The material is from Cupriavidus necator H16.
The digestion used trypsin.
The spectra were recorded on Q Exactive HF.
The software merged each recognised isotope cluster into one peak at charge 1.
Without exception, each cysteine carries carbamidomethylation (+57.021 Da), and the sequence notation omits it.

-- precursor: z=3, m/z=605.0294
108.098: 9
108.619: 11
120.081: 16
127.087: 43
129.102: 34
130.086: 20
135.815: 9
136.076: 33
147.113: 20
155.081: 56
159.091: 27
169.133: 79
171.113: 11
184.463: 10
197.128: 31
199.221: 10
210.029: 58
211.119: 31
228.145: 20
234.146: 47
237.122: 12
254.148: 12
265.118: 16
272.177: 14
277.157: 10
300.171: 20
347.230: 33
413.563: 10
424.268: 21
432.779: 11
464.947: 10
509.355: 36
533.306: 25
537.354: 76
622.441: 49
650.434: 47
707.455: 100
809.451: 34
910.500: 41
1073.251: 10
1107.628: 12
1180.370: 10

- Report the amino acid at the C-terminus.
  That is lysine (K).

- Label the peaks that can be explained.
    147.113 y1
  234.146 y2
  347.230 y3
  533.306 y4
  809.451 y6
  910.500 y7
  228.145 b2
  424.268 b4
  537.354 b5
  650.434 b6
  707.455 b7
  129.102 y1-H2O
  130.086 y1-NH3
  211.119 b2-NH3
  509.355 a5
  622.441 a6
  127.087 internal GP-CO
  155.081 internal GP
  169.133 internal PV-CO
  171.113 internal IG
  197.128 internal PV
  237.122 internal TY-CO
  254.148 internal GPV
  265.118 internal TY
  272.177 internal LW-CO
  300.171 internal LW
  136.076 imm(Y)
  159.091 imm(W)

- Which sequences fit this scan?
  - ARPVLIGPVTYLWLSK 99%

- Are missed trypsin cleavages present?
  No site was missed.

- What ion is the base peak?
  Ion b7 is the peak at m/z 707.455: the first 7 residues (ARPVLIG), charge 1+.